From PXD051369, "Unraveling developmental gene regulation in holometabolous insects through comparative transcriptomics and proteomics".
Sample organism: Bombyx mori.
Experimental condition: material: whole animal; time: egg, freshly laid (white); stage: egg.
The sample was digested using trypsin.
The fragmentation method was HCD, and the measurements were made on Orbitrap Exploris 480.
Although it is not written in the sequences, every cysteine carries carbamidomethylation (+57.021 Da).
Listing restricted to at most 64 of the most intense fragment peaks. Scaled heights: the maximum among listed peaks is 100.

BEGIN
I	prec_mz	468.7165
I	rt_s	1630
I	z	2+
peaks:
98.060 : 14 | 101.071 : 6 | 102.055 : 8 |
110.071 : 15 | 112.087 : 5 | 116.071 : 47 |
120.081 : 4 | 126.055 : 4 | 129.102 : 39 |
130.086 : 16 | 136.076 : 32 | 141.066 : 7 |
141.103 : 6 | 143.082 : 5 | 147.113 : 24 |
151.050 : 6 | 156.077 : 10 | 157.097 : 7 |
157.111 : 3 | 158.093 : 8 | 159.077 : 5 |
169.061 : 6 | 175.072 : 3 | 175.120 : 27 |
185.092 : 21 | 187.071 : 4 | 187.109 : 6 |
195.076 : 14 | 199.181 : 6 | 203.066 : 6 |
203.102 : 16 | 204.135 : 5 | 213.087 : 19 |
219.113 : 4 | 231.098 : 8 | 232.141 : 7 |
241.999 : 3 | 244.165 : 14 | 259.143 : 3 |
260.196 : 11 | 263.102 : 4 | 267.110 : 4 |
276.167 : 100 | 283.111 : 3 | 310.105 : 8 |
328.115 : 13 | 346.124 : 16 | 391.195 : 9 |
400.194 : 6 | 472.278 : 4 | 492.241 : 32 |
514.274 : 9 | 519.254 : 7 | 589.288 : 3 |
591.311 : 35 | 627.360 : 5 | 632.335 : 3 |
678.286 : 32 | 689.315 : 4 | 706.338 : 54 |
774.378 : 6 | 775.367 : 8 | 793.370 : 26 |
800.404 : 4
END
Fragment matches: y2+ = 276.17, y6+ = 706.34, a1+ = 116.07, y5+ = 591.31, y4+ = 492.24, y1+ = 175.12, y7+ = 793.37, b2-H2O+ = 213.09, a2+ = 203.10, b3+ = 346.12, b3-H2O+ = 328.12, y3+ = 391.20, y1-NH3+ = 158.09, b2+ = 231.10, y7-H2O+ = 775.37, int. SD = 203.07, R-NH3 immonium = 112.09, y6-NH3+ = 689.32, int. SD-CO = 175.07, y2-NH3+ = 259.14
Possible peptides:
- [+42.0106]-TSDVTDTR - strong, 85%
Modifications: acetylation on the N-terminus
Elemental formula: C36H61N11O18
Calculated mass: 935.4196 Da
Error: -1.2 ppm
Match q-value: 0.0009